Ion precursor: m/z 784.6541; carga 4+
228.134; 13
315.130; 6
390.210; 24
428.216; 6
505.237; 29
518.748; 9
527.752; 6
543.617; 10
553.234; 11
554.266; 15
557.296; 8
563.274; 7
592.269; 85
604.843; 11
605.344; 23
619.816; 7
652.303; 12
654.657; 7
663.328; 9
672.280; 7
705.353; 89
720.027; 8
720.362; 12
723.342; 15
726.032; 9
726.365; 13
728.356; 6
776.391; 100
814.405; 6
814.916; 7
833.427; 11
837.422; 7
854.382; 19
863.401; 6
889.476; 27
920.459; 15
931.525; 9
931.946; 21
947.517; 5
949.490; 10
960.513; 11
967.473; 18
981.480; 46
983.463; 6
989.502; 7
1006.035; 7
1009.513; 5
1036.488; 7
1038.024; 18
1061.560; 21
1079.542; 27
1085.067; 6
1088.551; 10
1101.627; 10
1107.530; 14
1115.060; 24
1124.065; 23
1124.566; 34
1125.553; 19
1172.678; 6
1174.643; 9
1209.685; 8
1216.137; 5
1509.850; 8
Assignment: SEQHAVAMLSALSGQSHQVITAIAISDSQR
Match probability: 0.99
Also possible: -
PTMs: none
Molecular formula: C131H219N41O46S
Mass error: +3.0 ppm
Matched intensity: 77%
Cleavages seen: 19 of 29
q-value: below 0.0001
Protein match: dTTP/UTP pyrophosphatase (plu4068, Q7N035)
Protein positions: 85-114
Order not shown by the fragments: S1-A5, G14-Q18, S28-R30
Explained peaks: {"int. QV": 228.13, "y3": 390.21, "y4": 505.24, "b10-H2O^2+": 518.75, "b10^2+": 527.75, "b5": 553.23, "b11-H2O^2+": 554.27, "b11^2+": 563.27, "y5": 592.27, "b12^2+": 619.82, "b6": 652.30, "b19^3+": 654.66, "b13^2+": 663.33, "y6": 705.35, "b7": 723.34, "b21^3+": 726.03, "b21^3+ isotope": 726.37, "y7": 776.39, "b8": 854.38, "y8": 889.48, "b18^2+": 931.95, "y18^2+": 949.49, "y9": 960.51, "b9": 967.47, "b19^2+": 981.48, "y19^2+": 1006.04, "b10-H2O": 1036.49, "b20^2+": 1038.02, "y10": 1061.56, "b21-H2O^2+": 1079.54, "y21^2+": 1085.07, "b21^2+": 1088.55, "b11-H2O": 1107.53, "b22-H2O^2+": 1115.06, "b22^2+": 1124.07, "b22^2+ isotope": 1124.57, "y11": 1174.64}

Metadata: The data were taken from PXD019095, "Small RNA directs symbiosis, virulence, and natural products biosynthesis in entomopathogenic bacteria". The sample derives from Photorhabdus laumondii. enzyme=trypsin. Instrument | Q Exactive.